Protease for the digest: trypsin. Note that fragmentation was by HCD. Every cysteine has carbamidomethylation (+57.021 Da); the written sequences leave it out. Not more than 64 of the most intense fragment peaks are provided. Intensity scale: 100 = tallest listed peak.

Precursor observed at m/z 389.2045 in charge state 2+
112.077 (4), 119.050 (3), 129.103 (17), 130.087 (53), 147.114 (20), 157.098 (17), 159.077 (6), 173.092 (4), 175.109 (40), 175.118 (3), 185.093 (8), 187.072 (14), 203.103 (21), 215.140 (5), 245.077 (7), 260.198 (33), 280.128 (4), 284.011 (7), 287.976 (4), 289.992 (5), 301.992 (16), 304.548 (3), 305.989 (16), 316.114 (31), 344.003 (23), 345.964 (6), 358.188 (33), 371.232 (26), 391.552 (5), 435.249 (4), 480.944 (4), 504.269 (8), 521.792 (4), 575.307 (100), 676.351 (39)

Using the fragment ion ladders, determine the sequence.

Precursor m/z = 389.2045, charge = 2+, neutral mass = 776.394 Da.

y series from the C-terminal end, starting value H2O + H+ (19.018):
y1 147.114: +128.096 = K
y2 260.198: +113.084 = L/I
y4 504.269: +244.071 = a gap (could be D + E, or M(+15.99) + P, in either order)
y5 575.307: +71.038 = A
y6 676.351: +101.044 = T
What remains between the final y ion and the whole peptide (MH+)? 101.05 = T

Reading, N- to C-terminus: TTA[gap 244.071]LK (unresolved stretches are given as masses). L stands for leucine or isoleucine, which have the same mass.

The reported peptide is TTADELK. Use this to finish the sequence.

244.071 Da is DE, whose residues add up to 244.070.
Whole peptide: calculated 776.392 Da, measured 776.394.

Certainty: 99%
What each peak is: 129.10 y1-H2O, 130.09 y1-NH3, 147.11 y1, 159.08 internal AD-CO, 173.09 internal TA, 175.11 a2, 185.09 b2-H2O, 187.07 internal AD, 203.10 b2, 245.08 internal DE, 260.20 y2, 316.11 internal ADE, 371.23 y3-H2O, 504.27 y4, 575.31 y5, 676.35 y6